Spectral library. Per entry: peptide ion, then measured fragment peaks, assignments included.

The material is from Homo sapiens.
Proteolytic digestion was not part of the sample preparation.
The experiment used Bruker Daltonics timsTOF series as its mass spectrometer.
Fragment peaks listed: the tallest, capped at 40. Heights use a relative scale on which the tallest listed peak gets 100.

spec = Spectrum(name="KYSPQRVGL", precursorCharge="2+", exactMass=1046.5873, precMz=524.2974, MZ=[756.430, 1047.582, 919.493, 669.398, 1030.559, 934.482, 739.404, 515.287, 929.473, 901.487, 632.318, 1011.492, 922.467, 572.342, 887.572, 275.134, 806.402, 292.162, 821.418, 379.191, 1339.801, 643.342, 738.419, 899.449, 556.312, 625.337, 788.388, 652.373, 539.208, 1017.580, 918.465, 725.330, 351.192, 685.374, 715.378, 668.334, 921.498, 859.449, 726.423, 711.395], RelativeIntensity=[100, 89, 74, 49, 14, 8, 7, 6, 5, 4, 4, 4, 4, 4, 4, 3, 3, 3, 3, 3, 3, 3, 3, 2, 2, 2, 2, 2, 2, 2, 2, 2, 2, 2, 2, 2, 2, 1, 1, 1], assignment=["y7", "precursor", "y8", "y6", "", "", "y7-NH3", "precursor-H2O++", "", "y8-H2O", "", "", "", "y5", "", "b2-NH3", "", "b2", "", "b3", "", "", "y7-H2O", "b8-NH3", "", "", "", "y6-NH3", "", "", "", "", "a3", "", "", "", "", "b7", "", ""])
Probability correct: 99%

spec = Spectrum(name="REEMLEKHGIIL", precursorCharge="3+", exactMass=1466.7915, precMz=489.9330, MZ=[1223.614, 1110.530, 1035.484, 1309.698, 805.382, 1468.748, 598.316, 788.357, 1337.696, 1317.616, 916.463, 546.229, 603.305, 415.187, 1503.716, 631.321, 1083.530, 771.315, 1073.624, 654.856, 472.146, 760.358, 1029.530, 589.800, 777.430, 815.313, 1354.783, 1086.547, 634.319, 810.486, 374.857, 949.415, 531.212, 421.256, 790.361, 630.207, 789.338, 657.228, 776.337, 848.300], RelativeIntensity=[100, 76, 31, 26, 25, 24, 22, 21, 21, 20, 20, 19, 16, 15, 13, 12, 12, 12, 11, 10, 9, 8, 7, 6, 6, 6, 6, 6, 5, 5, 5, 5, 5, 5, 5, 5, 5, 4, 4, 4], assignment=["b10", "b9", "b8-H2O", "", "", "", "", "b6", "", "", "b7", "b4", "b10-H2O++", "b3", "", "", "", "", "", "", "", "a6", "", "", "", "", "", "", "", "", "", "", "", "int(HGII)", "", "", "", "", "", ""])
Probability correct: 98%

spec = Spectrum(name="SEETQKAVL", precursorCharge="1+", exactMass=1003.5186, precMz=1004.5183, MZ=[873.410, 987.492, 774.353, 588.242, 773.363, 1006.405, 560.250, 570.227, 418.260, 489.172, 986.484, 471.163, 474.228, 517.332, 738.269, 575.224, 856.388, 419.198, 430.300, 942.453, 648.256, 557.220, 748.426, 444.215, 729.390, 611.182, 625.320, 969.478, 659.395, 462.166, 546.212, 869.366, 1006.245, 950.391, 488.189, 446.184, 490.116, 647.375, 986.378, 846.412], RelativeIntensity=[100, 92, 80, 46, 42, 38, 36, 36, 36, 36, 32, 30, 27, 24, 17, 17, 16, 16, 14, 13, 13, 11, 11, 11, 10, 10, 10, 10, 10, 10, 9, 9, 9, 9, 9, 9, 9, 9, 9, 8], assignment=["b8", "precursor-NH3", "b7", "", "", "", "", "", "", "", "precursor-H2O", "", "", "", "", "b5", "b8-NH3", "", "y4", "", "", "b5-H2O", "", "", "", "", "", "", "y6", "", "", "", "", "", "int(EETQ)", "", "", "", "", ""])
Probability correct: 90%

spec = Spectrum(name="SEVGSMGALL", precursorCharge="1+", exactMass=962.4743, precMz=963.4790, MZ=[701.287, 719.296, 648.265, 630.242, 832.387, 555.223, 683.283, 573.229, 691.309, 814.375, 602.223, 787.364, 715.302, 591.242, 316.143, 504.276, 515.239, 517.237, 674.269, 424.178, 620.257, 442.188, 499.226, 472.213, 485.231, 747.433, 945.461, 460.201, 503.215, 543.211, 514.166, 796.356, 404.148, 397.047, 547.245, 373.184, 570.247, 545.217, 468.197, 572.247], RelativeIntensity=[100, 96, 65, 51, 40, 38, 33, 31, 30, 27, 27, 26, 26, 26, 23, 22, 22, 21, 21, 20, 20, 19, 18, 18, 18, 17, 16, 16, 16, 15, 15, 14, 14, 14, 14, 14, 13, 13, 13, 13], assignment=["b8-H2O", "b8", "b7", "b7-H2O", "b9", "", "", "b6-H2O", "a8", "b9-H2O", "", "", "", "b6", "b3", "y5", "", "", "", "", "", "b5-H2O", "", "", "", "", "precursor-H2O", "b5", "", "", "", "", "", "", "", "b4", "", "", "", ""])
Probability correct: 99%

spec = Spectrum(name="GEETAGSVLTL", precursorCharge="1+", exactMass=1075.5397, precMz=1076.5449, MZ=[713.304, 731.309, 844.402, 632.250, 1079.571, 826.398, 614.229, 759.449, 945.462, 1041.532, 761.435, 695.296, 656.285, 458.256, 685.308, 615.242, 545.216, 1059.520, 557.289, 709.314, 715.323, 456.236, 828.361, 814.361, 927.422, 470.187, 639.313, 1022.530, 823.254, 483.231, 383.181, 787.403, 472.226, 687.342, 658.323, 626.274, 762.359, 755.275, 527.233, 498.252], RelativeIntensity=[100, 45, 41, 38, 36, 31, 26, 25, 22, 21, 19, 17, 17, 15, 14, 13, 13, 13, 12, 12, 11, 10, 10, 10, 10, 10, 9, 9, 9, 9, 9, 9, 9, 9, 9, 9, 9, 8, 8, 8], assignment=["b8-H2O", "b8", "b9", "b7", "", "b9-H2O", "b7-H2O", "", "", "", "y8", "", "", "", "", "b7-H2O iso1", "b6", "precursor-NH3", "", "", "", "", "", "", "", "b5-H2O", "", "", "", "", "", "", "", "", "", "", "", "", "", ""])
Probability correct: 99%

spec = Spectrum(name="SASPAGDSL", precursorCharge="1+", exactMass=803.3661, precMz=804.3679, MZ=[559.266, 646.300, 428.173, 541.255, 341.140, 628.290, 786.357, 472.205, 673.276, 515.201, 568.227, 586.244, 462.211, 529.236, 523.252, 497.191, 453.205, 637.254, 382.167, 706.301, 396.184, 414.189, 558.251, 611.212, 373.167, 425.215, 655.283, 315.104, 726.303, 608.217, 760.294, 410.162, 670.198, 700.346, 762.361, 768.342, 443.183, 760.384, 471.217, 691.313], RelativeIntensity=[100, 32, 15, 15, 14, 14, 10, 9, 8, 8, 8, 7, 7, 5, 4, 3, 3, 3, 3, 3, 3, 3, 2, 2, 2, 2, 2, 2, 2, 2, 2, 2, 2, 2, 2, 2, 2, 2, 2, 2], assignment=["y6", "y7", "int(PAGDS)", "y6-H2O", "int(PAGD)", "y7-H2O", "precursor-H2O", "", "b8", "", "b7-H2O", "b7", "y5", "", "", "", "b6-H2O", "", "", "", "b5-H2O", "b5", "a7", "", "y4-H2O", "", "", "", "", "", "", "", "", "", "", "", "", "", "b6", ""])
Probability correct: 99%